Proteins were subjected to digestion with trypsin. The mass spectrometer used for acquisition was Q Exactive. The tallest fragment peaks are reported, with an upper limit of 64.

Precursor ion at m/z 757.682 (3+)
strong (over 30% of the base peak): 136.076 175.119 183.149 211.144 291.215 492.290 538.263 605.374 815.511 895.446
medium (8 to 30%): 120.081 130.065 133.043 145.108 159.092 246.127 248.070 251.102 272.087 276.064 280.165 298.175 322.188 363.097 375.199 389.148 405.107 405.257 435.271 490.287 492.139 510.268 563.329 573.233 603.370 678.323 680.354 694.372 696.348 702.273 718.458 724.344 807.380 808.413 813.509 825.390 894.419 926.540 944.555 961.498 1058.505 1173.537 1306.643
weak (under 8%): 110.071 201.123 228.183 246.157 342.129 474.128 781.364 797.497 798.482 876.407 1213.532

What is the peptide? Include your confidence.
(+144.10)-TEYWTC(+57.02)LDYSNMQLFR, 0.99

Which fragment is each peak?
538.263 b3+ | 136.076 imm Y | 175.119 y1+ | 895.446 y7+ | 133.043 imm C(cam) | 375.199 b2+ | 1173.537 y9+ | 808.413 y6+ | 1058.505 y8+ | 159.092 imm W | 807.380 b5-H2O+ | 724.344 b4+ | 510.268 a3+ | 145.108 tag ion | 696.348 a4+ | 563.329 y4+ | 322.188 y2+ | 120.081 imm F | 694.372 y5+ | 389.148 internal C(+57.02)LD | 435.271 y3+ | 825.390 b5+ | 246.157 b1+ | 1213.532 b8+